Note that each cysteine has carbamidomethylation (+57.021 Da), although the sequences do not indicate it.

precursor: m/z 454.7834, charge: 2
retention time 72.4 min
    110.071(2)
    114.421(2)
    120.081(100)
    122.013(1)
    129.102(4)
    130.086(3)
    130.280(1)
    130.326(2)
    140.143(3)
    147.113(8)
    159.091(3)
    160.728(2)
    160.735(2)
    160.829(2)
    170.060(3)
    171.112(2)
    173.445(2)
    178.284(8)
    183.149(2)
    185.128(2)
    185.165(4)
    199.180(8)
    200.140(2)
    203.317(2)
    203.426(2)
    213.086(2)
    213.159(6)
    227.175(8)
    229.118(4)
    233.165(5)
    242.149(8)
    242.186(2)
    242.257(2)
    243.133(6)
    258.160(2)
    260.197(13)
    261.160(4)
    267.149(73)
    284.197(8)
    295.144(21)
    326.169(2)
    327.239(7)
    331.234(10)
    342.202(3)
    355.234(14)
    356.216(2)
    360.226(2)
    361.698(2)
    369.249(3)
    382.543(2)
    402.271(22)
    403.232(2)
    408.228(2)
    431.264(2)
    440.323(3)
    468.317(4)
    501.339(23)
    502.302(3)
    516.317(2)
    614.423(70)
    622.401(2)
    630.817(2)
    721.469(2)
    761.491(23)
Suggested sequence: FFLVAALK
Match confidence: very strong
Alternative assignments: none close
Elemental formula: C47H73N9O9 | Calculated mass: 907.5531 Da | Error: -1.0 ppm | Protein's organism: Homo sapiens | Observed mass: 907.552 Da | Stretches of unproven order: none
Annotation: 147.113 -> y1 | 260.197 -> y2 | 331.234 -> y3 | 402.271 -> y4 | 501.339 -> y5 | 614.423 -> y6 | 761.491 -> y7 | 295.144 -> b2 | 408.228 -> b3 | 129.102 -> y1-H2O | 130.086 -> y1-NH3 | 242.186 -> y2-H2O | 267.149 -> a2 | 171.112 -> int VA | 185.128 -> int AL | 185.165 -> int LV-CO | 213.159 -> int LV | 233.165 -> int FL-CO | 242.149 -> int VAA | 261.160 -> int FL | 284.197 -> int LVA | 355.234 -> int LVAA | 360.226 -> int FLV | 431.264 -> int FLVA | 120.081 -> imm(F)

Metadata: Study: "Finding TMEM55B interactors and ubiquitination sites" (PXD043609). Sample from Homo sapiens. The sample: strain: U2OS; material: cells; genotype: overexpression of TMEM55B-GFP; extract: GFP immunoprecipitation, gel bands. Proteolysis: trypsin. Instrument used: Orbitrap Fusion Lumos. Fragmentation used: HCD.